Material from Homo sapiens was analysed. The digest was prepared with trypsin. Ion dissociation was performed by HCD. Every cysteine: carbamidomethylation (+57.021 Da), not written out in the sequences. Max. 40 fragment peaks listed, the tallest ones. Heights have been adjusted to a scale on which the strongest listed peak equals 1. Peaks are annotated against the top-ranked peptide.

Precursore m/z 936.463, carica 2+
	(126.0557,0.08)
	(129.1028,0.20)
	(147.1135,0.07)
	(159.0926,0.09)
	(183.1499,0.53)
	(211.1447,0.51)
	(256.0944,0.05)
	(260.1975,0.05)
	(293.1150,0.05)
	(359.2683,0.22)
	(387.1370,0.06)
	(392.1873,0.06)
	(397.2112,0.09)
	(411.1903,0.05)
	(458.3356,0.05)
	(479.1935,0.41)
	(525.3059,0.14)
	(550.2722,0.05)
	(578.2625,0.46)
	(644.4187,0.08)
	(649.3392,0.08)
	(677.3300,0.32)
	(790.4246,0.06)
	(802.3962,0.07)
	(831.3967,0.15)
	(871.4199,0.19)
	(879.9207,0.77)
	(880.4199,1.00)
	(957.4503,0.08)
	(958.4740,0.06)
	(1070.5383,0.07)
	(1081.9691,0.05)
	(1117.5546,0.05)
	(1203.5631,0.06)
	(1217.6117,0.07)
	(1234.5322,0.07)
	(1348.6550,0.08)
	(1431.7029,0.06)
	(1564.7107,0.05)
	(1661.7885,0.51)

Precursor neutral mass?
It comes to 1870.911 Da, via (m/z − 1.00728) × 2.

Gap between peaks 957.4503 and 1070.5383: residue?
The step is 113.0880; leucine or isoleucine (L/I) has residue mass 113.0841 and matches it.

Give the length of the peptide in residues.
Number of residues: 16.

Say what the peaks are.
y15^2 M+1 (880.4199), y15^2 (879.9207), a2 (183.1499), y14 (1661.7885), b2 (211.1447), y1-H2O (129.1028), y15-NH3^2 (871.4199), y14^2 (831.3967), y4 (525.3059), y3 (397.2112), y8 (957.4503), y11 (1348.6550), y1 (147.1135), y9 (1070.5383), b7 (802.3962), y10 (1217.6117), int(PPSE) (411.1903), y13 (1564.7107)

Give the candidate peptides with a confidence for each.
IPPSEMFLSETDKYSK, firm, 99%

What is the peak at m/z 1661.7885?
That peak, m/z 1661.7885, is y14: the last 14 residues (PSEMFLSETDKYSK), charge 1+.

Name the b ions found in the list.
b2 and b7.

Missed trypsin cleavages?
1 found, after K13.